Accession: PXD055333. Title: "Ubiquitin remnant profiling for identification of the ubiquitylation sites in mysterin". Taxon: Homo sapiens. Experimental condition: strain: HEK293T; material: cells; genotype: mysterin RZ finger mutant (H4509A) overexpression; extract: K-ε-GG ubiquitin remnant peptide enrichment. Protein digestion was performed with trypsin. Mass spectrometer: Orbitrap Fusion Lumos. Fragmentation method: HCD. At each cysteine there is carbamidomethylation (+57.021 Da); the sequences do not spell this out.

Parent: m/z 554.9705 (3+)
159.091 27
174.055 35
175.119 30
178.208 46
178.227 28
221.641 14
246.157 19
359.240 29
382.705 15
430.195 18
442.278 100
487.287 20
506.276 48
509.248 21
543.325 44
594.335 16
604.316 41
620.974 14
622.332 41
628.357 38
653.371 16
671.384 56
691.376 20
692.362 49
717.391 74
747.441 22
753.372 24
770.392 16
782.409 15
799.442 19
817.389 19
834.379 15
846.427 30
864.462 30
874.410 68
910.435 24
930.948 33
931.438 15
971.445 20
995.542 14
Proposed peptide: K[GG]FVDIFQQTPLGR, probability 0.99
Molecular formula: C76H119N21O21 | Share of listed intensity explained: 33% | Bond coverage: 6 of 12 | Precursor neutral mass: 1661.890 Da | Order taken from the database: K1-I5, P10-G12
Explained peaks:
| m/z | ion |
|---|---|
| 175.119 | y1 |
| 221.641 | y4^2 |
| 442.278 | y4 |
| 543.325 | y5 |
| 653.371 | y6-H2O |
| 671.384 | y6 |
| 717.391 | b5 |
| 782.409 | y7-NH3 |
| 799.442 | y7 |
| 864.462 | b6 |